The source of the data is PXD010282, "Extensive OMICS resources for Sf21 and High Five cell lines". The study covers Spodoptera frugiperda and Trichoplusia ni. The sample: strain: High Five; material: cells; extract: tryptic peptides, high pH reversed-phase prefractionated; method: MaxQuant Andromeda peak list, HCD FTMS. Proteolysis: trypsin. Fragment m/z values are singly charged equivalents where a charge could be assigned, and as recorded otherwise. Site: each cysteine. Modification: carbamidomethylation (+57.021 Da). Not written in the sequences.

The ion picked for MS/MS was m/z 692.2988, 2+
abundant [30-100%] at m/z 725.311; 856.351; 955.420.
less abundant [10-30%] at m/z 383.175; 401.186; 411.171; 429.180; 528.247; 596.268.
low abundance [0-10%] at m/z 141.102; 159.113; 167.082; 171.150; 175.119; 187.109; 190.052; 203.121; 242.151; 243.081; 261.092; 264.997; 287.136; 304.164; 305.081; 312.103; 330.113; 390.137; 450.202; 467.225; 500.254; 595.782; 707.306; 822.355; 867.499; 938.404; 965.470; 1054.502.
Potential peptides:
- [-17.0265]-QMSVVMEEYER (0.99)
Modified residues: cyclisation to pyroglutamate on the N-terminus
Theoretical neutral mass: 1382.5846 Da
Error: -1.1 ppm
Share of listed intensity explained: 89%
Residues whose order the peaks leave open: Q1-M2
Marked peaks:
159.11 int. SV-28
175.12 y1
187.11 int. SV
243.08 b2
261.09 int. ME
287.14 y2-17
304.16 y2
312.10 b3-18
330.11 b3
390.14 int. MEE
401.19 a4
411.17 b4-18
429.18 b4
450.20 y3-17
467.23 y3
500.25 a5
528.25 b5
596.27 y4
707.31 y5-18
725.31 y5
856.35 y6
955.42 y7